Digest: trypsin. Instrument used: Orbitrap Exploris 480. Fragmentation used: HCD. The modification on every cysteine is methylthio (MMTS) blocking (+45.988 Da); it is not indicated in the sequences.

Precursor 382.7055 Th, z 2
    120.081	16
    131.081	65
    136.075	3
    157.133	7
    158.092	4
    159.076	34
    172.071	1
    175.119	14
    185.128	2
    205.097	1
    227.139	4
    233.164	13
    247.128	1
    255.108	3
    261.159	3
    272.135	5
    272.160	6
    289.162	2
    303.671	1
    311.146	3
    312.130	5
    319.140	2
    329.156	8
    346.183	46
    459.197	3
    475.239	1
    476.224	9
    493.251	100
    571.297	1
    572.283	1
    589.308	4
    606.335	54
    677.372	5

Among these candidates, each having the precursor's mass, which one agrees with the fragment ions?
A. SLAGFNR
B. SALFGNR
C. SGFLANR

B
Totals of matched b and y ions: 6 for A, 10 for B and 3 for C.

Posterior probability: 99%
Identified fragments: 493.251 (y4+), 131.081 (a2+), 606.335 (y5+), 346.183 (y3+), 159.076 (b2+), 120.081 (Imm-F), 175.119 (y1+), 233.164 (int. LF-CO), 476.224 (y4-NH3+), 329.156 (y3-NH3+), 157.133 (int. AL-CO), 272.160 (b3+), 272.135 (y2-NH3+), 677.372 (y6+), 158.092 (y1-NH3+), 589.308 (y5-NH3+), 261.159 (int. LF), 185.128 (int. AL), 289.162 (y2+), 319.140 (int. FGN), 247.128 (y4++), 205.097 (int. FG), 475.239 (y4-H2O+), 172.071 (int. GN), 303.671 (y5++), 572.283 (b6-H2O+)